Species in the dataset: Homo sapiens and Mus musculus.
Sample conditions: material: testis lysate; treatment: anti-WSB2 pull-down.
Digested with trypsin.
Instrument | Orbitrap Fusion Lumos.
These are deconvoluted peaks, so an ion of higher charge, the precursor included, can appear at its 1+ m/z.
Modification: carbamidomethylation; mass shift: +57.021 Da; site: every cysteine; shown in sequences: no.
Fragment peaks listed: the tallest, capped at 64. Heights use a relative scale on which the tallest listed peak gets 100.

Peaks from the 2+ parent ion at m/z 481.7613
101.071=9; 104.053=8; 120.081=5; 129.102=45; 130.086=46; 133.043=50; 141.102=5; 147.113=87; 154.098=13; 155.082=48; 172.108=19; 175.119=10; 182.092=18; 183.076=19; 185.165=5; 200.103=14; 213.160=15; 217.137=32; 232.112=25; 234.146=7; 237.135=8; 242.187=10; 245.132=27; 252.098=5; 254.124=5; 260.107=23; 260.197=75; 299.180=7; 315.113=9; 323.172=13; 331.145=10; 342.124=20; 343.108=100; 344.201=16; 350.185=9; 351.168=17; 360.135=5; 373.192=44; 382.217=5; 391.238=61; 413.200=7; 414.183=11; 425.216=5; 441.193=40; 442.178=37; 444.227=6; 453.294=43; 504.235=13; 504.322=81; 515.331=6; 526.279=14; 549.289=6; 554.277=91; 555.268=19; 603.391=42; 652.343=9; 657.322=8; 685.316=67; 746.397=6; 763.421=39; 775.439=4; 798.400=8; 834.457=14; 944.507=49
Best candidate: QACVLMIK (very high, 99%)
Modifications: only the fixed ones | Share of listed intensity explained: 78% | Bond coverage: 7 of 7 | Observed mass: 961.508 Da | Order not fixed by the main ion series: none
Fragment annotation: 147.11 [y1]; 260.20 [y2]; 391.24 [y3]; 504.32 [y4]; 603.39 [y5]; 763.42 [y6]; 382.22 [y6++]; 834.46 [y7]; 200.10 [b2]; 360.14 [b3]; 129.10 [y1-H2O]; 130.09 [y1-NH3]; 242.19 [y2-H2O]; 746.40 [y6-NH3]; 182.09 [b2-H2O]; 183.08 [b2-NH3]; 342.12 [b3-H2O]; 343.11 [b3-NH3]; 441.19 [b4-H2O]; 442.18 [b4-NH3]; 554.28 [b5-H2O]; 685.32 [b6-H2O]; 798.40 [b7-H2O]; 101.07 [a1]; 172.11 [a2]; 185.17 [internal-VL-CO]; 213.16 [internal-VL]; 217.14 [internal-LM-CO]; 232.11 [internal-CV-CO]; 245.13 [internal-LM]; 260.11 [internal-CV]; 331.15 [internal-ACV]; 344.20 [internal-VLM]; 373.19 [internal-CVL]; 444.23 [internal-ACVL]; 504.24 [internal-CVLM]; 104.05 [immonium M]; 133.04 [immonium C(cam)]